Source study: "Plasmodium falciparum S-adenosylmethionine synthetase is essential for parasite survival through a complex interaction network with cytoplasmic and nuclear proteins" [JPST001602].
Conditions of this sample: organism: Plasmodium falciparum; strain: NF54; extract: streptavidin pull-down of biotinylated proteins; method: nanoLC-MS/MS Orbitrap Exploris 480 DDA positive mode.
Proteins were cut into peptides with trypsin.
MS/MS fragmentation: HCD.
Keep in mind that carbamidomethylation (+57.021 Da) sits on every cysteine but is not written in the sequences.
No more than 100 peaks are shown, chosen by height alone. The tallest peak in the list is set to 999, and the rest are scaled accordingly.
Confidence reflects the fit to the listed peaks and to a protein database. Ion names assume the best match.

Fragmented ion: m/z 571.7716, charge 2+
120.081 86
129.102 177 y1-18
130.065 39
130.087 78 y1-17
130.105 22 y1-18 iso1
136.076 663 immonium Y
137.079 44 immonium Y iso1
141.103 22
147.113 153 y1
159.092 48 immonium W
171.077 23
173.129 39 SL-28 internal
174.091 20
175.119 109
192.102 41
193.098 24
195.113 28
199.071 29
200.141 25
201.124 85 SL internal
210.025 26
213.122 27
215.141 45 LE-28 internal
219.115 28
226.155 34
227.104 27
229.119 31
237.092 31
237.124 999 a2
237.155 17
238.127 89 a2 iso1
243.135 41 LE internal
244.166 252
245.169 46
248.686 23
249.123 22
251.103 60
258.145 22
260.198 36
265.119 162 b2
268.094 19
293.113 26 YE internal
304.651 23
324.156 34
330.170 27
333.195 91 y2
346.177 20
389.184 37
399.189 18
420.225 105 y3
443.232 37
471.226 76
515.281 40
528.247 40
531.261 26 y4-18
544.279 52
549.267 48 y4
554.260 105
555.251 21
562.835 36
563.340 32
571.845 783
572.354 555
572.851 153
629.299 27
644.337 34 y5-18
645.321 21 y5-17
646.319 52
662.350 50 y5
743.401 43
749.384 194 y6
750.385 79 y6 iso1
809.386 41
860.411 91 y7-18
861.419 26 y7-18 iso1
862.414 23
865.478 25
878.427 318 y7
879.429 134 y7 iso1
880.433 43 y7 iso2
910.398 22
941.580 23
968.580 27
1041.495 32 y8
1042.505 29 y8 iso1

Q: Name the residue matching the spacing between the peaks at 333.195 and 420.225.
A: The interval measures 87.030 and matches serine (S), residue mass 87.032.

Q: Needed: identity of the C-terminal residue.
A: Lysine, written K.

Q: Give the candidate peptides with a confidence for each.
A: TYESLESWK [very strong, 99%]

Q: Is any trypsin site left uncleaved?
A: Missed cleavages: none.